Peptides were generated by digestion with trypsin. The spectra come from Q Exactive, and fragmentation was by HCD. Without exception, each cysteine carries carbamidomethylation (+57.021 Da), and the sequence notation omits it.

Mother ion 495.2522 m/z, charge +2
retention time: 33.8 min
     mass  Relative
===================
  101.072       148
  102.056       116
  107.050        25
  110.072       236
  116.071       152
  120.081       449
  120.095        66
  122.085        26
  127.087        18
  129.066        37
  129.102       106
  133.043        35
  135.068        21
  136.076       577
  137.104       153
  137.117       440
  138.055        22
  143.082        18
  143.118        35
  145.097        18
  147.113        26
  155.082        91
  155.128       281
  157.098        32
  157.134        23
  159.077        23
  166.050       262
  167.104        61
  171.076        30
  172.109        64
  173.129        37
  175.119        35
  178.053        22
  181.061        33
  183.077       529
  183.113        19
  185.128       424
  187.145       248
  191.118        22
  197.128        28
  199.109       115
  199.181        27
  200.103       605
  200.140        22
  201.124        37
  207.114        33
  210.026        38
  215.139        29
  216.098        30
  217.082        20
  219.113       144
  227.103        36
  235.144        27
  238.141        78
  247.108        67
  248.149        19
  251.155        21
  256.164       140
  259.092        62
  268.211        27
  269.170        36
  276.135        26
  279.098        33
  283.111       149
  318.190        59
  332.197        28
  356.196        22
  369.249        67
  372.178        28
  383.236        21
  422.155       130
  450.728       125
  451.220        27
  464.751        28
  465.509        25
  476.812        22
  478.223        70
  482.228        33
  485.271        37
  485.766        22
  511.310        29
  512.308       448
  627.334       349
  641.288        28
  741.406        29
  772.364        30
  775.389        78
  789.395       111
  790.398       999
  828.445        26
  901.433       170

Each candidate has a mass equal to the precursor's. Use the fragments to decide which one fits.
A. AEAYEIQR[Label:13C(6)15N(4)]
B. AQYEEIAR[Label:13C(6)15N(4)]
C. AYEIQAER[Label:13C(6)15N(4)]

Best fit: B
b and y ions matched to peaks: 1 for A, 6 for B and 1 for C.

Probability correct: 95%
Annotation:
* 790.398 = y6
* 200.103 = b2
* 136.076 = immonium Y
* 183.077 = b2-NH3
* 185.128 = y1
* 627.334 = y5
* 901.433 = y7-NH3
* 101.072 = immonium Q
* 256.164 = y2
* 422.155 = int YEE
* 450.728 = y7-H2O++
* 102.056 = immonium E
* 369.249 = y3
* 172.109 = a2
* 259.092 = int EE
* 372.178 = int EEI
* 451.220 = y7-NH3++